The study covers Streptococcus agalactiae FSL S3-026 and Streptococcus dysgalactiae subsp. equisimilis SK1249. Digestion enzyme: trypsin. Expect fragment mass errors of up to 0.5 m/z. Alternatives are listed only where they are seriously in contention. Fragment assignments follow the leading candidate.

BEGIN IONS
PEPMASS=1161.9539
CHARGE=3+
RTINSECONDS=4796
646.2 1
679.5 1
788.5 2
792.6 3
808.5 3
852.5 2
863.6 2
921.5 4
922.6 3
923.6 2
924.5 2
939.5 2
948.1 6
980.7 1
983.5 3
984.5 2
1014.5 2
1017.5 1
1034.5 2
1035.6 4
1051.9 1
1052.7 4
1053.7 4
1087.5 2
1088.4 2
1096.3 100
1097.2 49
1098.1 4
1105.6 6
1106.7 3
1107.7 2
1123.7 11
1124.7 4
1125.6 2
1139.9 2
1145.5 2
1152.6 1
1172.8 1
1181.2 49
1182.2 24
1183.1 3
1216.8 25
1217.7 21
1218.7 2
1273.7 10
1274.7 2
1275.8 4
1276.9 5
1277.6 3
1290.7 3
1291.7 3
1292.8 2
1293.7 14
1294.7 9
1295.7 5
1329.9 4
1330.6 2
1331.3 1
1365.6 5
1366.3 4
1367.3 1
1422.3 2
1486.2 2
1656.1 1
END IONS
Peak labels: 1290.7 y11; 948.1 y16²⁺; 983.5 y17²⁺ +A; 1096.3 y19²⁺ +PQ; 1181.2 y21²⁺ +GI; 1216.8 y22²⁺ +A; 1329.9 y24²⁺ +LL; 939.5 b9; 1052.7 b10 +L; 1123.7 b11 +A; 1293.7 b13 +GI; 1291.7 b24²⁺; 808.5 b8-H2O; 921.5 b9-H2O; 1035.6 b10-NH3; 1105.6 b11-H2O; 1275.8 b13-H2O; 1276.9 b13-NH3; 1124.7 b11 M+1; 1294.7 b13 M+1
Rank 1: ELSIAQLALLAGIPQAPTQYDPYKNPESAQTR
Estimated confidence: probable, 90%
Mods: none
Monoisotopic mass: 3482.8045 Da
Intensity explained: 58%
Cleavages seen: 9 of 31
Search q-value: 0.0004